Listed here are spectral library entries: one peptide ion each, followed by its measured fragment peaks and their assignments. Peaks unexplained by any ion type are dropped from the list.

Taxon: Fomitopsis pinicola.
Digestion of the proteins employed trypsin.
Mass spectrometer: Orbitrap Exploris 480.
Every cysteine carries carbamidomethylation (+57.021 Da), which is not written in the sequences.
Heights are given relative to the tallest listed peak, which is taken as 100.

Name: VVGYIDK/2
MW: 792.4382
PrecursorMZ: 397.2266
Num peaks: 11
129.102 37 y(1)-18
136.076 32 imm Y
147.113 28 y(1)
171.149 100 a(2)
199.145 17 b(2)
244.129 9 y(2)-18
262.140 52 y(2)
375.224 20 y(3)
538.292 11 y(4)
595.309 65 y(5)
694.374 19 y(6)
Confidence in the match: firm

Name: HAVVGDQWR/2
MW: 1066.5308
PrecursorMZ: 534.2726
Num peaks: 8
158.093 33 y(1)-17
175.119 53 y(1)
181.108 66 a(2)
209.104 100 b(2)
489.252 45 y(3)
760.374 39 y(6)
859.448 65 y(7)
930.483 64 y(8)
Confidence in the match: firm